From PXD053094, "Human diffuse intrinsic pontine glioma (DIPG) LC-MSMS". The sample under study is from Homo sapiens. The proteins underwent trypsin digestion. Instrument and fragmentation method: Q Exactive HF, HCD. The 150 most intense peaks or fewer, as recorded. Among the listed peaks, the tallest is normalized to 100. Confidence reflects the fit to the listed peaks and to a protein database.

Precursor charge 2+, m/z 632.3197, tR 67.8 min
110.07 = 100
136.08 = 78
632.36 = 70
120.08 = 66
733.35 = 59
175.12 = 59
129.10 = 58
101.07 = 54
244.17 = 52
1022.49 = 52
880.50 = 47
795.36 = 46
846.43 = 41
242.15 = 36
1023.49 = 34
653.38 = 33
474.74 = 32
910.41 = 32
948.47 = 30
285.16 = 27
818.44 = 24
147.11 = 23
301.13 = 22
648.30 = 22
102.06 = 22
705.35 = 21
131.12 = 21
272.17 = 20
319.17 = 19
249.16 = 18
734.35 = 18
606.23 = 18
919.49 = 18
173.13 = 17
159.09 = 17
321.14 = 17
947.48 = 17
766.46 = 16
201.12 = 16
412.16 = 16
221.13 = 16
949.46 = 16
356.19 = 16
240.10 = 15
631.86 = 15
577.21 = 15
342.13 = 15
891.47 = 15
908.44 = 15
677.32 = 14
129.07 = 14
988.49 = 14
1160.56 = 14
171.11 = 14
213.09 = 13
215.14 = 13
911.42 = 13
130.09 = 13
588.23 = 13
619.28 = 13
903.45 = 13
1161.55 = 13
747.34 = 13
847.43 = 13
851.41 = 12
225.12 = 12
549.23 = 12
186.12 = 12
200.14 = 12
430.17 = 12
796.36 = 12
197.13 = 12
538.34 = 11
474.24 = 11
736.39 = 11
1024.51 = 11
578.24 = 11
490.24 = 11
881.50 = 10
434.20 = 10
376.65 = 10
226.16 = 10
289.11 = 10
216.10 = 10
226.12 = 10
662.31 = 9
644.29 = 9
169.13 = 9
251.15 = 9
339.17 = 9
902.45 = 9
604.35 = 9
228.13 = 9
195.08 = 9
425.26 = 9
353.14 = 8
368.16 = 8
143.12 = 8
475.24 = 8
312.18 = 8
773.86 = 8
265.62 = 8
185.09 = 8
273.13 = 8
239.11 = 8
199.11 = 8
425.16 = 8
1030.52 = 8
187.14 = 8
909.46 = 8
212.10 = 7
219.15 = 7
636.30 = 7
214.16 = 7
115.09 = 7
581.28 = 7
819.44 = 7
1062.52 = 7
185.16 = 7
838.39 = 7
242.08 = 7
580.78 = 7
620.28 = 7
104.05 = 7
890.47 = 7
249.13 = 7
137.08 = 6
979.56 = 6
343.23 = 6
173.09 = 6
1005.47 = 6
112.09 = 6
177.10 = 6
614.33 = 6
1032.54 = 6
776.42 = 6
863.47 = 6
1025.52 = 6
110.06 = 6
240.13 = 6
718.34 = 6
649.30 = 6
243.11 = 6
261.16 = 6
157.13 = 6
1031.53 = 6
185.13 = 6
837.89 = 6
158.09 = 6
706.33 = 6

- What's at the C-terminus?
  That is arginine (R).

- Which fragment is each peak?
  Imm-Q 101.07
Imm-R-NH3 112.09
Imm-F 120.08
y(1)-NH3 158.09
y(1) 175.12
a(2) 214.16
b(2)-NH3 225.12
b(2) 242.15
y(3) 319.17
b(3)-NH3 339.17
b(3) 356.19
y(4) 434.20
y(5) 549.23
y(6) 648.30
y(6) 13C 649.30
y(7) 795.36
y(7) 13C 796.36
y(8) 908.44
y(9)-NH3 1005.47
y(9) 1022.49
y(9) 13C 1023.49

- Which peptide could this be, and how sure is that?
  LQNLFVDDSGR
Reliability: firm

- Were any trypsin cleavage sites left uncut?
  No.

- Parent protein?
  Tetratricopeptide repeat protein 27 (TTC27, Q6P3X3), residues 217 to 227.

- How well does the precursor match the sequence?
  By calculation the m/z is 632.3200, which means an error of -0.5 ppm.